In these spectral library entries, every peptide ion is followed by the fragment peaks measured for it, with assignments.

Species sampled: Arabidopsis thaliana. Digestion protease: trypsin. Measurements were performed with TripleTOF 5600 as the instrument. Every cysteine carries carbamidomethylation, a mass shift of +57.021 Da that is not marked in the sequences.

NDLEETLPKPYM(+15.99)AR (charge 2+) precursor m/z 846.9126
[226.155, 57] | [230.078, 160] <b2> | [243.136, 43] | [315.168, 36] <a3> | [326.145, 53] | [342.129, 34] <int. EET-H2O> | [343.162, 251] <b3> | [360.141, 38] <int. EET> | [372.176, 38] <int. LEE> | [444.210, 35] <a4>
[455.203, 66] | [472.204, 150] <b4> | [572.282, 57] | [589.307, 187] <y5-CH4SO> | [601.244, 64] <b5> | [653.307, 227] <y5> | [667.259, 50] | [684.284, 175] <b6-H2O> | [702.293, 102] <b6> | [717.402, 40] <y6-CH4SO>
[769.383, 36] | [781.403, 51] <y6> | [787.425, 44] | [797.400, 135] | [814.458, 999] <y7-CH4SO> | [878.454, 881] <y7> | [927.539, 181] <y8-CH4SO> | [991.536, 173] <y8> | [1028.580, 218] | [1092.580, 138] <y9>
[1157.626, 200] <y10-CH4SO> | [1221.625, 126] <y10> | [1268.660, 42] | [1286.666, 147] <y11-CH4SO> | [1350.669, 109] <y11> | [1399.752, 55] <y12-CH4SO> | [1463.756, 77] <y12> | [1628.830, 455] | [1674.814, 90] | [1692.828, 965] <prec>
Match probability: 0.99

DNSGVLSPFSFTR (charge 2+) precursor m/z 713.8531
[259.122, 42] | [269.092, 38] | [317.110, 54] <b3> | [329.118, 66] | [339.116, 54] | [341.137, 41] | [356.128, 96] | [357.107, 153] <b4-NH3> | [367.175, 60] | [371.155, 86]
[374.126, 60] <b4> | [387.166, 36] | [423.223, 48] | [425.217, 42] | [428.184, 42] | [438.166, 48] | [443.174, 44] | [445.212, 102] | [455.192, 42] <b5-H2O> | [456.171, 72] <b5-NH3>
[457.167, 42] | [466.215, 36] | [473.208, 84] <b5> | [515.217, 55] | [558.285, 54] <a6> | [569.246, 54] <b6-NH3> | [586.271, 60] <b6> | [601.319, 38] | [656.288, 59] <b7-NH3> | [737.352, 54] <y6-NH3>
[754.386, 520] <y6> | [823.410, 39] <y7-H2O> | [841.422, 720] <y7> | [936.501, 48] <y8-H2O> | [954.505, 999] <y8> | [1053.571, 126] <y9> | [1110.591, 185] <y10> | [1197.621, 158] <y11> | [1241.538, 46] | [1408.704, 38]
Match probability: 0.98

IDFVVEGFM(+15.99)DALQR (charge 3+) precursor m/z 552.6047
[120.081, 420] <F immonium> | [175.122, 149] <y1> | [183.107, 130] | [212.167, 208] | [219.140, 212] | [229.118, 302] <b2> | [235.110, 143] | [243.144, 144] | [247.141, 258] <int. FV> | [263.094, 183]
[286.143, 154] | [303.178, 242] <y2> | [323.177, 329] | [331.184, 136] | [334.144, 118] | [352.119, 145] | [362.174, 235] | [367.199, 118] | [376.186, 289] <b3> | [416.262, 483] <y3>
[445.205, 118] | [447.248, 122] | [461.237, 127] <int. DFVV> | [463.196, 193] | [475.248, 200] <b4> | [481.179, 138] | [487.297, 615] <y4> | [499.231, 172] | [516.227, 439] | [534.164, 140]
[534.267, 371] | [602.324, 999] <y5> | [685.361, 294] <b6-H2O> | [749.359, 375] <y6> | [889.454, 221] <b8-H2O> | [953.435, 344] <y8> | [1018.488, 271] <y9-CH4SO> | [1082.486, 276] <y9> | [1117.563, 230] <y10-CH4SO> | [1181.570, 221] <y10>
Match probability: 0.99